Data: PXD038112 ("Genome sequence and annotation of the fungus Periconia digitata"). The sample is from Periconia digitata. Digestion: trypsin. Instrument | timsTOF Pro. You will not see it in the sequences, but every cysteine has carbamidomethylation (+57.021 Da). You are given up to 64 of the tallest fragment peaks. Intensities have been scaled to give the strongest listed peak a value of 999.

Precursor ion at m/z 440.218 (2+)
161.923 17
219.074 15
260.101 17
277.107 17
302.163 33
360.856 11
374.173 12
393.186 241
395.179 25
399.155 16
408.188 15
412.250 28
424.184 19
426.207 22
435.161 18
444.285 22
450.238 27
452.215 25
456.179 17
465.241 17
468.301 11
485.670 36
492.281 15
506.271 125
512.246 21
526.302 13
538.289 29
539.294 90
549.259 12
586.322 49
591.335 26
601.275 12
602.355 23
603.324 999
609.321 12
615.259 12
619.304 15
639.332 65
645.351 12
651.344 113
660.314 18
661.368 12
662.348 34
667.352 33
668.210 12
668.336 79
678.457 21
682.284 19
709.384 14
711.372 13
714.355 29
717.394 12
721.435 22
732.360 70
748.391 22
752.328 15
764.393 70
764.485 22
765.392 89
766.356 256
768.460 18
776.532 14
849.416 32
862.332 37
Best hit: FEPIMSR, probability 0.98
PTMs: none | Molecular formula: C39H62N10O11S | Intensity explained: 46% | Bond coverage: 4 of 6 | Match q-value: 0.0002 | Observed mass: 878.421 Da
Peak annotations: 393.19 y3, 506.27 y4, 603.32 y5, 302.16 y5 2+, 732.36 y6, 374.17 b3, 714.36 y6-H2O